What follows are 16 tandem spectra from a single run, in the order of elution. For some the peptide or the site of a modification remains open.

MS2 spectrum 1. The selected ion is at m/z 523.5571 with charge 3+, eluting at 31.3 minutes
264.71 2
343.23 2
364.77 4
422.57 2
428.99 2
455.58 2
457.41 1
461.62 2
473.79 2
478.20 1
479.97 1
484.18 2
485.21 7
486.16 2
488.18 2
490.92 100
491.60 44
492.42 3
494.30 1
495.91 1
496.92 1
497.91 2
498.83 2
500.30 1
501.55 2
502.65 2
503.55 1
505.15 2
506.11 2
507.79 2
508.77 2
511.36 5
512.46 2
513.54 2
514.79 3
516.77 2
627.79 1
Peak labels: 364.77: y7^2+; 511.36: y5-17; 490.92: precursor-98^3+; 512.46: y5-17 isotope
Top hit: ADEDKS(ph)DAEGKPAR (fairly confident)

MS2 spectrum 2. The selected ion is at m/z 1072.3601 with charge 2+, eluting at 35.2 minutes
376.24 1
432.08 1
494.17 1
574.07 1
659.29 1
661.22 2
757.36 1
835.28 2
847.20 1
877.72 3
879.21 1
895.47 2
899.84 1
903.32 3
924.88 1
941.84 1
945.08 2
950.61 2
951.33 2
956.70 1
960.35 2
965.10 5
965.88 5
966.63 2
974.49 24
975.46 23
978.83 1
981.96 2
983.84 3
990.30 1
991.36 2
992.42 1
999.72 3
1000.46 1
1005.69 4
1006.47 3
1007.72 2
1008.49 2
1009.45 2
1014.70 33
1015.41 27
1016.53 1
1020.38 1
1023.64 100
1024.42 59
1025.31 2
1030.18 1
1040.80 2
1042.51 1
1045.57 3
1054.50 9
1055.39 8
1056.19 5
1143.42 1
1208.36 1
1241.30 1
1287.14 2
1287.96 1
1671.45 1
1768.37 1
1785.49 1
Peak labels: 903.32: b7; 951.33: y7-17; 1143.42: y10-98; 1023.64: precursor-98^2+
Top hit: RC(cam)DVQEDSEGS(ph)ET(ph)DDNK (leaning); RC(cam)DVQEDS(ph)EGS(ph)ETDDNK (doubtful); RC(cam)DVQEDS(ph)EGSET(ph)DDNK (doubtful)
The fragments leave the site open.

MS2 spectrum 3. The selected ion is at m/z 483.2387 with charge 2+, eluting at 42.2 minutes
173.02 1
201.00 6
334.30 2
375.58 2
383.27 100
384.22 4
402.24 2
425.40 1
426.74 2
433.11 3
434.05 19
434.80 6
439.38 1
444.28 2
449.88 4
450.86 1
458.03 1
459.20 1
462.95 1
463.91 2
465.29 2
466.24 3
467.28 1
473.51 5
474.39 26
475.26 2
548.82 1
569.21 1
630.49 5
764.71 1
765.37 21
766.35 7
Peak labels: 765.37: y7; 383.27: y7^2+; 334.30: y7-98^2+; 466.24: b5-98; 434.05: precursor-98^2+; 474.39: precursor-18^2+; 467.28: b5-98 isotope; 766.35: y7 isotope
Top hit: LSPVS(ph)PSAK (fairly confident); LSPVSPS(ph)AK (doubtful)
The fragments leave the site open.

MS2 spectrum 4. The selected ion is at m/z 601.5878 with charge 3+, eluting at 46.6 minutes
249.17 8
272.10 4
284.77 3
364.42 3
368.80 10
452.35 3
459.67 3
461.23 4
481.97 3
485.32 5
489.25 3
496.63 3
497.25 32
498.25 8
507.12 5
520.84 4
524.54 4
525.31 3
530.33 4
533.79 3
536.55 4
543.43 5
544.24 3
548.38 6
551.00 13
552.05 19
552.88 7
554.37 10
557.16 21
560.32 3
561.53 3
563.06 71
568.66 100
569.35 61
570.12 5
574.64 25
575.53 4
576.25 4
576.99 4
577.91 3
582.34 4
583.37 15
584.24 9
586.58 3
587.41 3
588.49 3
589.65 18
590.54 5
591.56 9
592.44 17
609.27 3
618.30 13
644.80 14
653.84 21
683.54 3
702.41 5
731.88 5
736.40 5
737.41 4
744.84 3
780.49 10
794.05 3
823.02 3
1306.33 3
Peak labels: 272.10: y2 +PR; 497.25: y4 +PQ; 249.17: y4^2+; 284.77: y5^2+ +A; 736.40: y7 +PA; 368.80: y7^2+; 452.35: y8^2+ +S(ph); 780.49: y14^2+; 618.30: b11^2+; 1306.33: b12 +A; 653.84: b12^2+; 507.12: b5-98; 485.32: b9-98^2+; 533.79: b10-98^2+; 644.80: b12-18^2+; 551.00: y11-98^2+ or y10^2+; 569.35: precursor-98^3+; 498.25: y4 isotope
Top hit: ENPPS(ph)PPTS(ph)PAAPQPR (leaning); ENPPSPPT(ph)S(ph)PAAPQPR (doubtful); ENPPS(ph)PPT(ph)SPAAPQPR (doubtful)
The fragments leave the site open.

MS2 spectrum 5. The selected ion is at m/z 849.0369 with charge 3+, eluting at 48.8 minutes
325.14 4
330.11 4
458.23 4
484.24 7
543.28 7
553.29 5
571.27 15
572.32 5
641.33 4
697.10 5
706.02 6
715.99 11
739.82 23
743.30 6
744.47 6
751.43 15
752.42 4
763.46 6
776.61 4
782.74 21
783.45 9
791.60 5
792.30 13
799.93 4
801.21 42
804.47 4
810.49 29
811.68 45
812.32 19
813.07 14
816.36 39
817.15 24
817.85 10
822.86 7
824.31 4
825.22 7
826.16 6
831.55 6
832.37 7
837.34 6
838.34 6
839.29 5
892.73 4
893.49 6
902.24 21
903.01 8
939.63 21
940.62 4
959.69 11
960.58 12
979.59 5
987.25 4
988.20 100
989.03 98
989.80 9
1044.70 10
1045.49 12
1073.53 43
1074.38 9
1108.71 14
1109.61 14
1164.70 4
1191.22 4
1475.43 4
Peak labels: 706.02: y13^2+; 811.68: y15^2+ +PN; 902.24: y16^2+ +T(ph); 959.69: y17^2+ +D; 988.20: y18^2+ +G; 1044.70: y19^2+ +I; 715.99: y20^3+ +G; 1108.71: y21^2+ +A; 782.74: y22^3+ +E; 330.11: b3 +AEE; 571.27: b6 +AGI; 743.30: b8 +GD; 751.43: y7-17; 553.29: b6-18; 987.25: b20-98^2+; 543.28: a6; 816.36: precursor-98^3+; 572.32: b6 isotope; 752.42: y7-17 isotope
Top hit: AEEAGIGDT(ph)PNQEDQAAGHVTQAR (fairly confident)

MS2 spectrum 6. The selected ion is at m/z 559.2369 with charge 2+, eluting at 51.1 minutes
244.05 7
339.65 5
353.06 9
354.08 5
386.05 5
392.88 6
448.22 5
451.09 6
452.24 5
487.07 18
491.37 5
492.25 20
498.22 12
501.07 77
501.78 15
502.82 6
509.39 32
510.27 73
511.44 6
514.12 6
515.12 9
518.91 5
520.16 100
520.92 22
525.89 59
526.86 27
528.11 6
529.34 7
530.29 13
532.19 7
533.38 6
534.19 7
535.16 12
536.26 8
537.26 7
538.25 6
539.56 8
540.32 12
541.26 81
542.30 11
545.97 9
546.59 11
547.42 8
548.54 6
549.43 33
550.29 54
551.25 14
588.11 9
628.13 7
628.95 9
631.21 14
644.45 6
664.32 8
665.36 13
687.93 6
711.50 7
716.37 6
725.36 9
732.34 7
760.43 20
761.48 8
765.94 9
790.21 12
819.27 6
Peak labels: 386.05: y3 +SS(ph)L; 487.07: y4 +T; 588.11: y5 +T; 790.21: y7 +DS; 530.29: b5; 631.21: b6 +T; 732.34: b7 +T; 819.27: b8 +S; 510.27: precursor-98^2+; 550.29: precursor-18^2+
Top hit: EVVDSTTSS(ph)L (leaning); EVVDSTTS(ph)SL (doubtful)
The fragments leave the site open.

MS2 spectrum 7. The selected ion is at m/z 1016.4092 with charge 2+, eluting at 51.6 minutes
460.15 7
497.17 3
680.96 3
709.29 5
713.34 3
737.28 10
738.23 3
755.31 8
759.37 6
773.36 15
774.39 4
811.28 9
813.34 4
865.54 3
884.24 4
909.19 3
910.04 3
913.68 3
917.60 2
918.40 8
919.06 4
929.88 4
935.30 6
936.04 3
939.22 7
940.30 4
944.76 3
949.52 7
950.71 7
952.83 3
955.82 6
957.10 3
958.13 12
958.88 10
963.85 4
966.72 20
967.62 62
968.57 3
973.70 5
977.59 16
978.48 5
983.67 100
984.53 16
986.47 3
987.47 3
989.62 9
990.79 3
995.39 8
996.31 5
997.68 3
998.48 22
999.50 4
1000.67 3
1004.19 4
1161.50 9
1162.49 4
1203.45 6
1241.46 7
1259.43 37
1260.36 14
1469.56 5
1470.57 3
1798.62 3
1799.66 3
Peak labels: 811.28: y7; 1259.43: y11; 1469.56: y13 +PI; 773.36: b8; 1798.62: b17; 713.34: y7-98; 977.59: y9-98; 1161.50: y11-98; 1241.46: y11-18; 755.31: b8-18; 1203.45: b12-18; 967.62: precursor-98^2+; 774.39: b8 isotope; 1260.36: y11 isotope; 1470.57: y13 isotope; 1799.66: b17 isotope
Top hit: M(ox)GPSSSPIPSPS(ph)PS(ph)PTDSK (doubtful); M(ox)GPSSSPIPS(ph)PSPS(ph)PTDSK (doubtful); M(ox)GPSSSPIPS(ph)PS(ph)PSPTDSK (doubtful); M(ox)GPSSSPIPSPS(ph)PSPTDS(ph)K (doubtful)
The fragments leave the site open.

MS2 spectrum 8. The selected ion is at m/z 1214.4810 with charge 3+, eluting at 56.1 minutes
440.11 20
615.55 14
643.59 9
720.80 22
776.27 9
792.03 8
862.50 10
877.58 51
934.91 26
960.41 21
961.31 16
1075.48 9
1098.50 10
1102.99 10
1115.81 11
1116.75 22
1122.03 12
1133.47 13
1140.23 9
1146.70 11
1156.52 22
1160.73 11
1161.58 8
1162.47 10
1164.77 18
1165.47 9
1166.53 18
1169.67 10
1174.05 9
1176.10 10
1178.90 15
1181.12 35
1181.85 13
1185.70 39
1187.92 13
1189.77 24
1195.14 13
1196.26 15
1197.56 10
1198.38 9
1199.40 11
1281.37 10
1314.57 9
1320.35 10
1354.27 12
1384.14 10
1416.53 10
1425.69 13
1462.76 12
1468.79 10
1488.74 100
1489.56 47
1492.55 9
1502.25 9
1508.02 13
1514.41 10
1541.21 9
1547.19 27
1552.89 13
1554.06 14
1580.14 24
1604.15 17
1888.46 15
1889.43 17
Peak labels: 440.11: y4; 792.03: y8; 960.41: y10 +PA; 1075.48: y11 +D; 720.80: y16^2+; 877.58: y19^2+ +PSE; 934.91: y20^2+ +D; 1181.12: y24^2+; 1354.27: y27^2+ +SC(cam)V; 1488.74: y30^2+ +PGD; 1281.37: b12; 1888.46: b17; 1425.69: b28^2+; 1416.53: b28-18^2+; 643.59: y14^2+ or y15-98^2+; 1552.89: y31^2+ or b32-98^2+; 961.31: y10 isotope; 1889.43: b17 isotope
Top hit: NSAYTEPGDSC(cam)VDM(ox)ETDPSEGPGPGDPAGGGT(ph)PPAR (fairly confident)

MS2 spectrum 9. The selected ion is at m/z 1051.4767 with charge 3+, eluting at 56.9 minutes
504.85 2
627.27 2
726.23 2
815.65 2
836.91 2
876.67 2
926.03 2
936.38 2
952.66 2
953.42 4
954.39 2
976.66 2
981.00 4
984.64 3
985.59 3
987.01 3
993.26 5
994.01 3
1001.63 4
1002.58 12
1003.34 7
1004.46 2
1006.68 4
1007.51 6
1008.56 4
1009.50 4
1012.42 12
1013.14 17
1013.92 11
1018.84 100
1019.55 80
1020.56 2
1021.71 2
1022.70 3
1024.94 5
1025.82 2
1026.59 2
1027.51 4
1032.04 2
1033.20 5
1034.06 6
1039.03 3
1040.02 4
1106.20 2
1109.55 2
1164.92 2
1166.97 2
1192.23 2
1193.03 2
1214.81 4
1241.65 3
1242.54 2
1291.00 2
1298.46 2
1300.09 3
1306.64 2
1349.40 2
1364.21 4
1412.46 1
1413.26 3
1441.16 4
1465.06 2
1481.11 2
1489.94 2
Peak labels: 726.23: y6; 1241.65: y24^2+; 504.85: y9-98^2+; 1027.51: b11-17; 1214.81: b26-98^2+; 1018.84: precursor-98^3+
Top hit: KAEGATLSNATGAVESTSQAGDRGS(ph)VSSYDR (doubtful); KAEGATLS(ph)NATGAVESTSQAGDRGSVSSYDR (doubtful); KAEGATLSNATGAVES(ph)TSQAGDRGSVSSYDR (doubtful); KAEGATLSNAT(ph)GAVESTSQAGDRGSVSSYDR (doubtful)
The fragments leave the site open.

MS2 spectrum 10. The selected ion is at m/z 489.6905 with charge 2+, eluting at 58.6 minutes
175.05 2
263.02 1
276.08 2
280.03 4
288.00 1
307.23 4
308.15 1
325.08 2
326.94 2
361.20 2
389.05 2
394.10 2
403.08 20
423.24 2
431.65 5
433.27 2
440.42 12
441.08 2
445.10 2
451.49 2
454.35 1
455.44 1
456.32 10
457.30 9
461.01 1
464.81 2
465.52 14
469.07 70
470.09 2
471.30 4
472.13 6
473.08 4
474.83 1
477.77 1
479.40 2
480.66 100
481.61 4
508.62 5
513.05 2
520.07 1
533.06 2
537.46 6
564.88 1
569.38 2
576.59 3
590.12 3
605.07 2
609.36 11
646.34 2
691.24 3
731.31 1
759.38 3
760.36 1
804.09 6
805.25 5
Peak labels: 276.08: y2 +TR; 423.24: y3 +F; 590.12: y4 +S(ph); 691.24: y5 +T; 403.08: y6^2+ +N; 389.05: b3 +(ac)-MNT; 804.09: b6 +S(ph)FT; 605.07: b5-98; 440.42: precursor-98^2+; 480.66: precursor-18^2+
Top hit: (ac)-MNTS(ph)FTR (fairly confident)

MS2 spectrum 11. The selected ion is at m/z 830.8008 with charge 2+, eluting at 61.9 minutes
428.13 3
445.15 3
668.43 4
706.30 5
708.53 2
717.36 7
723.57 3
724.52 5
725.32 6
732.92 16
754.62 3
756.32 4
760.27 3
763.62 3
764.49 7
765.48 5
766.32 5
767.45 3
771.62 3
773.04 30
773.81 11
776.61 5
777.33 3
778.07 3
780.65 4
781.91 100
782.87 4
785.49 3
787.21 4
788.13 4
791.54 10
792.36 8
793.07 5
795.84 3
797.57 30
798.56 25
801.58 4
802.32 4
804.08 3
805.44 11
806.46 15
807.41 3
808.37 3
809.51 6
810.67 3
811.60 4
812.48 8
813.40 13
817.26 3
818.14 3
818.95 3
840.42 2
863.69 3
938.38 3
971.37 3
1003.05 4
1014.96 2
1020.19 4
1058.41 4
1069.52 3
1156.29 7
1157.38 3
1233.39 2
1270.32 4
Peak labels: 428.13: y3 +S(ph)NK; 938.38: y7; 1156.29: y9 +SM; 1270.32: y10 +N; 1233.39: b11; 445.15: y4-98; 725.32: y6-98; 805.44: y6-18; 840.42: y7-98; 971.37: y8-98; 1058.41: y9-98; 706.30: b7-17; 781.91: precursor-98^2+; 1157.38: y9 isotope
Top hit: GGLYNSMDS(ph)LDS(ph)NK (confident)

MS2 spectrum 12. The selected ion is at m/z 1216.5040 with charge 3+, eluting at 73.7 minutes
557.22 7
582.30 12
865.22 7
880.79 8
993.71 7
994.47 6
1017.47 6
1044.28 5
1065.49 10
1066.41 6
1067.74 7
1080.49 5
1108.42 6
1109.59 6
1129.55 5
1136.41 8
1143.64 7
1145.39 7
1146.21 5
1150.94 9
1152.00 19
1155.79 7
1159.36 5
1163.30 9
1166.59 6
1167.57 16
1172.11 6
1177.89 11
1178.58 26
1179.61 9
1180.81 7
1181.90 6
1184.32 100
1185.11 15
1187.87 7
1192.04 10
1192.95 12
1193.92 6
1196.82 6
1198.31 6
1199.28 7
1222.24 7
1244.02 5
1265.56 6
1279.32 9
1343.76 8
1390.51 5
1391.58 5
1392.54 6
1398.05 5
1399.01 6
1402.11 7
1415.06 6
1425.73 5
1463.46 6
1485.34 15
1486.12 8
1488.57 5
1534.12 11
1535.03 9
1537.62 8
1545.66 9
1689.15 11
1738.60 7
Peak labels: 865.22: y7; 1065.49: y9 +AE; 1136.41: y10 +A; 1265.56: y11 +E; 1129.55: y19^2+; 1485.34: y27^2+; 582.30: b6; 993.71: b11; 1390.51: b15; 1192.04: b23^2+; 1080.49: y19-98^2+; 1279.32: y23-98^2+; 1184.32: precursor-98^3+; 1066.41: y9 isotope; 1391.58: b15 isotope
Top hit: KLGGLLPAGGENGPEAT(ph)DVS(ph)DEDEAAEM(ox)EDEAVR (fairly confident)

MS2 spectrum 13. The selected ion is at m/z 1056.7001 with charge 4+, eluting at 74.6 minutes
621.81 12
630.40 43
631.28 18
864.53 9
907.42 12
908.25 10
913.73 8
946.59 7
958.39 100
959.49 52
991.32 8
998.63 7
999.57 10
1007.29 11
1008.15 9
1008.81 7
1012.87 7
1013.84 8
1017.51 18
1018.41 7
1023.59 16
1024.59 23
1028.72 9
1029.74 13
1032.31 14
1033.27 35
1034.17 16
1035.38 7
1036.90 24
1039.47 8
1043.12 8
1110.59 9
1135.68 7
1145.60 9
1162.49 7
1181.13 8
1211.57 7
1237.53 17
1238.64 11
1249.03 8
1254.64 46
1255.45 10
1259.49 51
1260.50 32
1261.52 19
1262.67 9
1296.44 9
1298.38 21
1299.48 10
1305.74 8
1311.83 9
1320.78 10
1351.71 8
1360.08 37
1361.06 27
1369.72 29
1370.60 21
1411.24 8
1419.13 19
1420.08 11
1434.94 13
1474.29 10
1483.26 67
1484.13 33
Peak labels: 1162.49: y9; 1259.49: y10 +P; 630.40: y10^2+; 1008.81: y17^2+; 1237.53: b11; 1254.64: b22^2+; 1369.72: b24^2+ +TE; 1419.13: b25^2+ +V; 1483.26: b26^2+ +Q; 1238.64: b11 isotope; 1260.50: y10 isotope
Top hit: YGTELNQGDMKPPSY(ph)DSDEGNETEVQPQQNSQLMWK (doubtful); YGTELNQGDMKPPS(ph)YDSDEGNETEVQPQQNSQLMWK (doubtful); YGTELNQGDMKPPSYDS(ph)DEGNETEVQPQQNSQLMWK (doubtful)
The fragments leave the site open.

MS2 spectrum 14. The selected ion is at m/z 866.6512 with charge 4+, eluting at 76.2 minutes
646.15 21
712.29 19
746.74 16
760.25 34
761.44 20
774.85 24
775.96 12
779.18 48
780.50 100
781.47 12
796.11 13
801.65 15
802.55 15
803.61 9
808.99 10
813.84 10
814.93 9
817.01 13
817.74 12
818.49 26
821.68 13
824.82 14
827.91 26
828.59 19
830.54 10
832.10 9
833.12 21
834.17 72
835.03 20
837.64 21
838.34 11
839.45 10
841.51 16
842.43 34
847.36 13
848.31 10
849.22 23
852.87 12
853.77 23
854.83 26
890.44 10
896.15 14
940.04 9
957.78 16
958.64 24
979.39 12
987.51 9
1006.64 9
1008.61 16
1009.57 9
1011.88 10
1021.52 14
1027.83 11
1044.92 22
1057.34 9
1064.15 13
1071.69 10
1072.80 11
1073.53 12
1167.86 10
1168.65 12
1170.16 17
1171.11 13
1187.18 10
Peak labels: 646.15: y6; 760.25: y7 +N; 1073.53: y10 +LSL; 1008.61: y19^2+; 712.29: b7; 842.43: precursor-98^4+; 761.44: y7 isotope
Top hit: AELAPETTET(ph)PVETPETVQATDLSLNPEEGSK (tentative); AELAPETT(ph)ETPVETPETVQATDLSLNPEEGSK (doubtful); AELAPETTETPVET(ph)PETVQATDLSLNPEEGSK (doubtful); AELAPET(ph)TETPVETPETVQATDLSLNPEEGSK (doubtful)
The fragments leave the site open.

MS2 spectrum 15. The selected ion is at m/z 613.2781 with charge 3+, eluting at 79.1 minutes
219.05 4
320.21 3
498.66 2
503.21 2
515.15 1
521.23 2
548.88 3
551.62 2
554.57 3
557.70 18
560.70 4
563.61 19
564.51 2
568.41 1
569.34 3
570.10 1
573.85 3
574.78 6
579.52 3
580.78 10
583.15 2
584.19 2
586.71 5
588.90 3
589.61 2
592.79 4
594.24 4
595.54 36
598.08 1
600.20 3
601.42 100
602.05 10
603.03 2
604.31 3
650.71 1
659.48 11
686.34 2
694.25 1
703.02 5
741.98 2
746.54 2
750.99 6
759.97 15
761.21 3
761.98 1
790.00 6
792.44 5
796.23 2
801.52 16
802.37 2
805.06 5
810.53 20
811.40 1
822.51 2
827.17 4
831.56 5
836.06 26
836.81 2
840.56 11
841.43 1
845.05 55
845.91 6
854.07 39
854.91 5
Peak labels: 219.05: y2 +SL; 320.21: y3 +T; 703.02: y13^2+; 746.54: y14^2+ +S; 790.00: y15^2+ +S; 840.56: y16^2+ +T; 601.42: b6; 595.54: b12^2+; 759.97: b15^2+ +SLE; 810.53: b16^2+ +T; 854.07: b17^2+ +S; 503.21: b6-98; 600.20: b7-98; 801.52: b16-18^2+; 805.06: b17-98^2+; 845.05: b17-18^2+; 580.78: precursor-98^3+
Top hit: SATSSS(ph)PGSPLHSLETSL (tentative); SATSSSPGS(ph)PIHSLETSL (doubtful); SATSSS(ph)PGSPIHSLETSL (doubtful)

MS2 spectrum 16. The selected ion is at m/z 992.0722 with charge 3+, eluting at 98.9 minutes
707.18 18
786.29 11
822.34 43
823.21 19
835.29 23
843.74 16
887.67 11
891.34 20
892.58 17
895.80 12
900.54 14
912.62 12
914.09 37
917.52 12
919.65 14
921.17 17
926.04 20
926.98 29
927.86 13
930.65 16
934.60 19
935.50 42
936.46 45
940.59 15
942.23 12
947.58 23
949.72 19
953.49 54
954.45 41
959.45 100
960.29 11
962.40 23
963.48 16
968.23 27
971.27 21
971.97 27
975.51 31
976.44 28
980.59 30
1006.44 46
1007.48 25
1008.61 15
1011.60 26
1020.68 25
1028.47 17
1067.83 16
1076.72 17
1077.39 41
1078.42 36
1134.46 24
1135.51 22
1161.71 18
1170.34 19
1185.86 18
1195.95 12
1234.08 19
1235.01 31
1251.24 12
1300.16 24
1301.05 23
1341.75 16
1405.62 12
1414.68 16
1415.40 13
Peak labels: 822.34: y7; 935.50: y8 +L; 1006.44: y9 +A; 1077.39: y10 +A; 835.29: b15^2+; 1134.46: b21^2+; 1300.16: b24^2+ +AEM; 1414.68: b26^2+ +TQ; 980.59: y19-98^2+; 786.29: b15-98^2+; 843.74: b16-98^2+; 900.54: b17-98^2+; 1251.24: b24-98^2+; 707.18: y6 or b13^2+; 1020.68: b19^2+ or y19-18^2+; 959.45: precursor-98^3+; 823.21: y7 isotope; 1007.48: y9 isotope
Top hit: SEPSS(ph)PDHGSS(ph)AIEQDLAALDAEMTQK (doubtful); SEPS(ph)S(ph)PDHGSSAIEQDLAALDAEMTQK (doubtful); SEPSS(ph)PDHGS(ph)SAIEQDLAALDAEMTQK (doubtful); SEPS(ph)SPDHGSS(ph)AIEQDLAALDAEMTQK (doubtful)
The fragments leave the site open.

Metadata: This one is from Mus musculus. The sample: material: hippocampus; time: 9 months of age; extract: TiO2-enriched phosphopeptides. The protease here was trypsin. Spectra were acquired by CID fragmentation; the instrument was LTQ Orbitrap Elite. The fragment scans are low resolution (about ±0.5 m/z).